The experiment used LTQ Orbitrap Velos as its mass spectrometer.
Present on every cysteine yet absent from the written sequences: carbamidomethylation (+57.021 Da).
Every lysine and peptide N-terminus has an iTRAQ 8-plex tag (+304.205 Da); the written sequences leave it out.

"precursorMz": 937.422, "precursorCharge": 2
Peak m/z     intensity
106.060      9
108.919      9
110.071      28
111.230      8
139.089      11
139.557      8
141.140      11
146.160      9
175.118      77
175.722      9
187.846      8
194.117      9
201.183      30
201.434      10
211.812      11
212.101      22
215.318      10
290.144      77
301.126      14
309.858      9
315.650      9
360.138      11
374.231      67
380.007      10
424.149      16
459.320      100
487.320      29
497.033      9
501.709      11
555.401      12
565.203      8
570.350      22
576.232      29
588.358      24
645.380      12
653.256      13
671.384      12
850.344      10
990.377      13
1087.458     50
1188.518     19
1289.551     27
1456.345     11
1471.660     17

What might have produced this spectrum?
1. S(+79.97)ITTPNYHGNDDR	0.99

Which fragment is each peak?
175.118 [y1+ +R]; 290.144 [y2+ +D]; 576.232 [y5+ +GND]; 990.377 [y8+ +NYH]; 1087.458 [y9+ +P]; 1188.518 [y10+ +T]; 1289.551 [y11+ +T]; 850.344 [b12++]; 487.320 [b2-H3PO4+]; 588.358 [b3-H3PO4+]; 212.101 [internal PN]; 301.126 [internal YH]; 424.149 [internal HGND]; 110.071 [Imm-H]

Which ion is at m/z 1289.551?
The signal at m/z 1289.551 is annotated y11+: the last 11 residues (TTPNYHGNDDR), charge 1+.

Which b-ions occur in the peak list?
b12.

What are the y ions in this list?
y1, y2, y5, y8, y9, y10 and y11.